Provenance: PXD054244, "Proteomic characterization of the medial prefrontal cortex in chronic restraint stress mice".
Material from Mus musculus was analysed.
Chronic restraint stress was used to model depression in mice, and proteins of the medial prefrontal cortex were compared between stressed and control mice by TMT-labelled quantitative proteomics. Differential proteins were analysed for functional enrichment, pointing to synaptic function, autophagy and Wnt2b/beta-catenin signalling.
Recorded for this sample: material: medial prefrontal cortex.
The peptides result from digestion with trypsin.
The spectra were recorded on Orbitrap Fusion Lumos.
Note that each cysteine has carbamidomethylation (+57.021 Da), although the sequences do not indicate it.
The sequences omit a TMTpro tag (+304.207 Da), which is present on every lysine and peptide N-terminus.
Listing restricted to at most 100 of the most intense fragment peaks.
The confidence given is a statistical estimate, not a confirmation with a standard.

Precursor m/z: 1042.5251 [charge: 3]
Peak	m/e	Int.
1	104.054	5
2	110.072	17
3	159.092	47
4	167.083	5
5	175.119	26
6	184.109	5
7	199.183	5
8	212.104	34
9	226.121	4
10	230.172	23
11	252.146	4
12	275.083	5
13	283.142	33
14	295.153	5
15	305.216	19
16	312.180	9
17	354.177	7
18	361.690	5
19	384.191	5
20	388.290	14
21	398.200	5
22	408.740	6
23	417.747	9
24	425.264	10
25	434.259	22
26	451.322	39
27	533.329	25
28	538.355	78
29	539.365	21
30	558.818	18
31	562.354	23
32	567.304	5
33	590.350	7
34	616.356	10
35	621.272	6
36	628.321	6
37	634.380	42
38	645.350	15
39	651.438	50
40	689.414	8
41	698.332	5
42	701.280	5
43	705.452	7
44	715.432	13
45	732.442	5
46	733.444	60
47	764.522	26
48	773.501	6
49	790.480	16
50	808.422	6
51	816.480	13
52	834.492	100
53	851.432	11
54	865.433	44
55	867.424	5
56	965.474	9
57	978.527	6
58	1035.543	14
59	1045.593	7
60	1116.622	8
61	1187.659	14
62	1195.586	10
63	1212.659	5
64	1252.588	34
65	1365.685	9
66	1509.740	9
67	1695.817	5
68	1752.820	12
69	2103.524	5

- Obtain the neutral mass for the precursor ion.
  3124.553 Da, where the mass equals 3 times (m/z − 1.00728).

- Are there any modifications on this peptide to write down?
  No, there is none to report.

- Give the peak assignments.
  y1 (175.119), y2 (312.180), y3 (425.264), y5 (645.350), y6 (808.422), y7 (865.433), y8 (978.527), y9 (1035.543), y10 (1195.586), y11 (1252.588), y12 (1365.685), y14 (1509.740), y16 (1695.817), y17 (1752.820), b1 (434.259), b2 (533.329), b3 (634.380), b4 (733.444), b5 (834.492), b7 (1045.593), b8 (1116.622), b9 (1187.659), y2-NH3 (295.153), y5-NH3 (628.321), b3-H2O (616.356), b4-H2O (715.432), b5-H2O (816.480), a4 (705.452), int PN-CO (184.109), int PN (212.104), int GCG (275.083), int PNA (283.142), int PNAA (354.177), int TPNA (384.191), Imm-H (110.072), Imm-W (159.092), whole tag (305.216)

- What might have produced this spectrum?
  EVTVTPNAAWGGEGSLGCGIGYGYLHR
How sure: firm

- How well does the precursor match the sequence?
  Against the calculated m/z of 1042.5193, the error is +5.6 ppm.

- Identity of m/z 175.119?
  m/z 175.119 = y1; the last residue (R), charge 1+.

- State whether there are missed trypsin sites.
  No site was missed.

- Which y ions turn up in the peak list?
  y1, y2, y3, y5, y6, y7, y8, y9, y10, y11, y12, y14, y16 and y17.